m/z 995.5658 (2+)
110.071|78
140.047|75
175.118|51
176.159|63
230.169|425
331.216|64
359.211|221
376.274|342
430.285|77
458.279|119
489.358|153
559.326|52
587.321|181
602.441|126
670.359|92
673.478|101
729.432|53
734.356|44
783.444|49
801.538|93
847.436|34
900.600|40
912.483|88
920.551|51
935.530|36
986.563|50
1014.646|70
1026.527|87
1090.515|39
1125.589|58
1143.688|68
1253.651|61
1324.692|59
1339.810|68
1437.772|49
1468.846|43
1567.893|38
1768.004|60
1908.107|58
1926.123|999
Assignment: [TMT6plex]-EVEM[Oxidation]IENVQALLK[TMT6plex] 0.99
Modified residues: a TMT 6/10/11-plex tag on the N-terminus, oxidation on M4 and a TMT 6/10/11-plex tag on K13
Elemental formula: C82[13C]8H154N18[15N]2O27S
Calculated monoisotopic mass: 1989.1222 Da
Precursor mass error: -2.6 ppm
Matched intensity: 65%
Backbone bonds with an ion: 12 of 12
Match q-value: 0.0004
Taxon: Nematostella vectensis
Neutral mass: 1989.117 Da
Order taken from the database: none
Labelled peaks:
y1 376.274
y2 489.358
y3 602.441
y4 673.478
y5 801.538
y6 900.600
y7 1014.646
y8 1143.688
b1 359.211
b2 458.279
b3 587.321
b4 734.356
b5 847.436
b7 1090.515
y10-64 1339.810
y11-64 1468.846
b4-64 670.359
b5-64 783.444
b6-64 912.483
b7-64 1026.527
b8-64 1125.589
b9-64 1253.651
b10-64 1324.692
b11-64 1437.772
a1 331.216
a2 430.285
a3 559.326
precursor-18(2+) 986.563
intact tag 230.169

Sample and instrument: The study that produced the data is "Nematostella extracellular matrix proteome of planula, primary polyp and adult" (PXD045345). Sample species: Nematostella vectensis. Sample details: material: decellularized mesoglea (extracellular matrix). The proteins had been digested by trypsin. The mass spectrometer was Q Exactive.